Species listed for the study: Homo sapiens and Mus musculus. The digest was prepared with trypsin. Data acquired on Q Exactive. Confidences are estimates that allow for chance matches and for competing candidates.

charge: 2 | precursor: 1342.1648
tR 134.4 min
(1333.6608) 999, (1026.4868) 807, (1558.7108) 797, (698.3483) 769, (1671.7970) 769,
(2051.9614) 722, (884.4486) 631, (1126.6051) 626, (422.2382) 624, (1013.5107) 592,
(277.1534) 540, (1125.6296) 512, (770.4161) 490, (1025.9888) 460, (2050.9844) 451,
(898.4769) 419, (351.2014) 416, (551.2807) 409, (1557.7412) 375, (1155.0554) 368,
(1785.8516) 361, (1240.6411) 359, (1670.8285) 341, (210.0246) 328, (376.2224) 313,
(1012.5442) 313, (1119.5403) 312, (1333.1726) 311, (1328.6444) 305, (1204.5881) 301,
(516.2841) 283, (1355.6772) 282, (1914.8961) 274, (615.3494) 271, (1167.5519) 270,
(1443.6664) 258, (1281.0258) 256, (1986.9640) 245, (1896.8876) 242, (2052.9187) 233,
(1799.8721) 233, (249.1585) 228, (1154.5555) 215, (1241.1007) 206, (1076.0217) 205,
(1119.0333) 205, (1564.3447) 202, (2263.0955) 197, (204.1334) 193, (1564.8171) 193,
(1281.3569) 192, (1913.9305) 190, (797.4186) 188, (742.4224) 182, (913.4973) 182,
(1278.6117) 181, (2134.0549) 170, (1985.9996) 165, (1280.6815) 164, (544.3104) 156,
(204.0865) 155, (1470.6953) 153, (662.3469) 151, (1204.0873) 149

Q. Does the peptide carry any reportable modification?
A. None.

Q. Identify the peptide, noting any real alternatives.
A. IYVASVHQDLSDDDIKSVFEAFGK (prob. 99%)

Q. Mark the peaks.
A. 204.1334 = y2 +GK, 351.2014 = y3 +F, 422.2382 = y4 +A, 551.2807 = y5 +E, 698.3483 = y6 +F, 797.4186 = y7 +V, 884.4486 = y8 +S, 1012.5442 = y9 +K, 1125.6296 = y10 +I, 1240.6411 = y11 +D, 1355.6772 = y12 +D, 1470.6953 = y13 +D, 1557.7412 = y14 +S, 1670.8285 = y15 +L, 1785.8516 = y16 +D, 1913.9305 = y17 +Q, 2050.9844 = y18 +H, 1025.9888 = y18²⁺, 1119.0333 = y20²⁺ +SV, 1154.5555 = y21²⁺ +A, 1204.0873 = y22²⁺ +V, 277.1534 = b2 +IY, 376.2224 = b3 +V, 770.4161 = b7, 898.4769 = b8 +Q, 1013.5107 = b9 +D, 1328.6444 = b12 +LSD, 1443.6664 = b13 +D, 1558.7108 = b14 +D, 1671.7970 = b15 +I, 1799.8721 = b16 +K, 1985.9996 = b18 +SV, 1896.8876 = y17-NH3, 516.2841 = b5-H2O, 615.3494 = b6-H2O, 249.1585 = a2, 742.4224 = a7, 1333.1726 = precursor-H2O²⁺, 1333.6608 = precursor-NH3²⁺, 1026.4868 = y18²⁺+i, 1119.5403 = y20²⁺+i, 1155.0554 = y21²⁺+i, 1204.5881 = y22²⁺+i